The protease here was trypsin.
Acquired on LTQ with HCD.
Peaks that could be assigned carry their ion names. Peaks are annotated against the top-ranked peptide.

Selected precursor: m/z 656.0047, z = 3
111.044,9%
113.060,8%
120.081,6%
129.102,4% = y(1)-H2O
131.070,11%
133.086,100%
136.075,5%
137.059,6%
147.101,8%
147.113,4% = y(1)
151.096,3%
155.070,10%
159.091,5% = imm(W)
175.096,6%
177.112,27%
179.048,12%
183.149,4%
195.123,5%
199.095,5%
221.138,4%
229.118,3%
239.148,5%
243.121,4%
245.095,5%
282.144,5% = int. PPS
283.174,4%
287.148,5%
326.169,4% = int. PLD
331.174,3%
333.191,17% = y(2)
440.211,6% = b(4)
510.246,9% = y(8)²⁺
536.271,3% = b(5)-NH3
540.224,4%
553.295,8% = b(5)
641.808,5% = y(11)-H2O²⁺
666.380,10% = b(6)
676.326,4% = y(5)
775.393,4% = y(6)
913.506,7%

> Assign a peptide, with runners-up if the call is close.
NPLDLLPPSPM[Oxidation]VLDDWK
Reliability: 99%
Could also be: none

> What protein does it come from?
Probable elongation factor 1-gamma 1 (At1g09640, O04487), residues 256 to 272; the same sequence is also encoded elsewhere (other genes: 4).

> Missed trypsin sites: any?
There are none.

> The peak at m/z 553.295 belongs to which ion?
You are looking at b(5) at m/z 553.295, which corresponds to the first 5 residues (NPLDL), charge 1+.

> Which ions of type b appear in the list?
b4, b5 and b6.